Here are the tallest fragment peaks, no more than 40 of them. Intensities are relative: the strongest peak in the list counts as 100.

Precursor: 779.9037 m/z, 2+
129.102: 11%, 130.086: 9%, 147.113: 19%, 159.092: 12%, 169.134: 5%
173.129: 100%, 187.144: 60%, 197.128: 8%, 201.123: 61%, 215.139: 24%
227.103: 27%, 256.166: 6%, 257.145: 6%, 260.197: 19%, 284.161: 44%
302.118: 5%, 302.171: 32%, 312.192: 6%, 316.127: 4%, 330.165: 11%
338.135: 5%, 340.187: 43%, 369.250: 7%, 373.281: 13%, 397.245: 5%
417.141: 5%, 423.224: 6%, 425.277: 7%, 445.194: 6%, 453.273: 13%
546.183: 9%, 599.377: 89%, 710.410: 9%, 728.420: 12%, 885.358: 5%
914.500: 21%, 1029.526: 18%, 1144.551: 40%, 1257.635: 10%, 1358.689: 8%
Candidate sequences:
* SLTLDDWEPEIIK	secure, 99%
Chemical formula: C71H111N15O24 | Calculated monoisotopic mass: 1557.7926 Da | Error: +0.1 ppm | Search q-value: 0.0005
Peaks accounted for:
y1-H2O: 129.102
y1-NH3: 130.086
y1: 147.113
W immonium: 159.092
a2: 173.129
internal-LT-CO: 187.144
internal-LT-H2O: 197.128
b2: 201.123
internal-LT: 215.139
internal-EP: 227.103
y2: 260.197
b3-H2O: 284.161
b3: 302.171
internal-WE: 316.127
internal-TLD: 330.165
internal-PEI: 340.187
y3: 373.281
b4-H2O: 397.245
internal-DDW: 417.141
internal-TLDD: 445.194
internal-PEII: 453.273
internal-DDWE: 546.183
y5: 599.377
y6-H2O: 710.410
y6: 728.420
y7: 914.500
y8: 1029.526
y9: 1144.551
y10: 1257.635
y11: 1358.689

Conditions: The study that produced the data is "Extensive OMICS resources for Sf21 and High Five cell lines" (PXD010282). Species in the dataset: Spodoptera frugiperda and Trichoplusia ni. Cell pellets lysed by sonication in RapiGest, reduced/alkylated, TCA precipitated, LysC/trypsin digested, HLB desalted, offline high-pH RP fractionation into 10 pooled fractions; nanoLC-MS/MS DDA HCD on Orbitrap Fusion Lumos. Conditions of this sample: strain: Sf21; material: cells; extract: tryptic peptides, high pH reversed-phase prefractionated; method: MaxQuant Andromeda peak list, HCD FTMS. Enzymatic digestion was performed using trypsin. Fragment m/z values are singly charged equivalents where a charge could be assigned, and as recorded otherwise.